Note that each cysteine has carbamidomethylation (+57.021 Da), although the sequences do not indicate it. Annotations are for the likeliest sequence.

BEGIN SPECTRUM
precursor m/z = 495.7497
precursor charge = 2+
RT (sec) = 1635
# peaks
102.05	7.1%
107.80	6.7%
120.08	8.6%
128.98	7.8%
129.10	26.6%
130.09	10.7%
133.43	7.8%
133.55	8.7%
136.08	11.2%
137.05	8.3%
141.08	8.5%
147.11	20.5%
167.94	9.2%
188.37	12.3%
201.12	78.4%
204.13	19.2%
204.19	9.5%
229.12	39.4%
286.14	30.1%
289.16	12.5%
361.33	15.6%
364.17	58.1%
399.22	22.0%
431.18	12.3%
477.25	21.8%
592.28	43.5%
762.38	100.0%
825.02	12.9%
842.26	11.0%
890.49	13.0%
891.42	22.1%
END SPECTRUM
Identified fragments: 147.11 is y1+ +K, 204.13 is y2+ +G, 364.17 is y3+ +C, 477.25 is y4+ +I, 592.28 is y5+ +D, 762.38 is y7+ +GI, 891.42 is y8+ +E, 229.12 is b2+ +VE, 286.14 is b3+ +G, 399.22 is b4+ +I, 129.10 is y1-H2O+, 130.09 is y1-NH3+, 201.12 is a2+, 102.05 is Imm-E
Interpretation: VEGIDICGK, probability 99%
Modified residues: only the fixed ones
Molecular formula: C41H71N11O15S
Monoisotopic mass: 989.4852 Da
Mass error: -0.3 ppm
Source protein: Peptidoglycan glycosyltransferase (Fjoh_1455, A5FJX5)
Protein positions: 514-522
Organism: Flavobacterium johnsoniae
Residues whose order the peaks leave open: none

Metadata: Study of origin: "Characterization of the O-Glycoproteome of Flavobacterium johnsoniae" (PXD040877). Taxonomy: Flavobacterium johnsoniae UW101. Sample conditions: strain: UW101; extract: SDS-PAGE gel bands, trypsin digest. The enzyme used for digestion was trypsin. Mass spectrometer used: Orbitrap Fusion Lumos.